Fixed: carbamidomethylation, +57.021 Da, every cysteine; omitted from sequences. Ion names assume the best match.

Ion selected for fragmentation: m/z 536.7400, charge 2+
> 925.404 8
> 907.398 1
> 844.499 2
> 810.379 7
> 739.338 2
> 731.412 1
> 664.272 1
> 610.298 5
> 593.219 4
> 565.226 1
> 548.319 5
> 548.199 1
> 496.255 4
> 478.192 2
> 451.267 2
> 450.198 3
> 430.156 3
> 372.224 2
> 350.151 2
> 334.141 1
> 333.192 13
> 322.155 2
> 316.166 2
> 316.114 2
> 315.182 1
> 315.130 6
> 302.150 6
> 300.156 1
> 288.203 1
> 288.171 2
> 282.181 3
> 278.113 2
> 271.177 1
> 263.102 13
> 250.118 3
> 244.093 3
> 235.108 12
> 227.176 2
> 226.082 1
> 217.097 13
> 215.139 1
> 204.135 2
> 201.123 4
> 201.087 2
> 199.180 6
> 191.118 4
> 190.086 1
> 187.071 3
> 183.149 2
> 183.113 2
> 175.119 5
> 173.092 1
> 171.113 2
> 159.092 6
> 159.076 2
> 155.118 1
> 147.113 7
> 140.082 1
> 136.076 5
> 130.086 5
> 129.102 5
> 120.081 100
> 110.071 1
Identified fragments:
y1 147.113
y2 333.192
y3 496.255
y4 610.298
y5 739.338
y6 810.379
y7 925.404
b2 263.102
b3 334.141
y1-H2O 129.102
y1-NH3 130.086
y2-H2O 315.182
y2-NH3 316.166
y7-H2O 907.398
a2 235.108
internal-N[Deamidated]A-CO 159.076
internal-AE-CO 173.092
internal-N[Deamidated]A 187.071
internal-AE 201.087
internal-EN-H2O 226.082
internal-EN 244.093
internal-NY-CO 250.118
internal-NY 278.113
internal-AEN 315.130
internal-N[Deamidated]AE 316.114
internal-YW-CO 322.155
internal-YW 350.151
internal-N[Deamidated]AEN 430.156
internal-AENY 478.192
F immonium 120.081
Y immonium 136.076
W immonium 159.092
ID: FN[Deamidated]AENYWK, high
Theoretical neutral mass: 1071.4662 Da; Error: -0.7 ppm; Backbone bonds with an ion: 7 of 7; From protein: Aldehyde oxidase (AOX1, Q06278); Organism: Homo sapiens; Observed mass: 1071.465 Da

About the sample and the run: Organism of origin: Homo sapiens. Recorded for this sample: clinical group: histologically normal; time: adult; material: liver; extract: basic reversed-phase peptide fractionation; method: basic reversed-phase fractionation, LTQ Orbitrap Elite; fraction: 09. The protease here was trypsin. These are HCD spectra.